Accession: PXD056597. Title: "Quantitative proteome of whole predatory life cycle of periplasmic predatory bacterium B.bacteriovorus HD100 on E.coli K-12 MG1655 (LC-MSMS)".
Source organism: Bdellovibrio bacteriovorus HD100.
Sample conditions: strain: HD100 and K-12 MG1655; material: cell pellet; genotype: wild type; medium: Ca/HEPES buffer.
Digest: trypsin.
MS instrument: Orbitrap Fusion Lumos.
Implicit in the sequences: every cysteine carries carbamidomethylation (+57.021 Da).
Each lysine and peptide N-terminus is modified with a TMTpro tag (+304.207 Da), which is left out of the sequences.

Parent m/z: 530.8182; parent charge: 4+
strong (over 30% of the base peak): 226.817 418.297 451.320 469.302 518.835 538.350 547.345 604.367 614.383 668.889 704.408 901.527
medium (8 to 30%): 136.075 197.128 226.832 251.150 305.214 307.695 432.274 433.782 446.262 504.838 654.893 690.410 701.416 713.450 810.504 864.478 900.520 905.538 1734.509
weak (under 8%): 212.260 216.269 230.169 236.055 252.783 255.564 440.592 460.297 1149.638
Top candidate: EKAVGNEAVYK
Confidence: 0.99
Runners-up: none found
Calculated mass: 2119.2459 Da
Explained intensity: 59%
Backbone bonds with an ion: 9 of 10
Marked peaks: 136.075 Imm-Y | 305.214 whole tag | 307.695 y2^2+ | 433.782 b2^2+ | 451.320 y1 | 460.297 b3-H2O^2+ | 469.302 b3^2+ | 518.835 b4^2+ | 547.345 b5^2+ | 604.367 b6^2+ | 614.383 y2 | 668.889 b7^2+ | 704.408 b8^2+ | 713.450 y3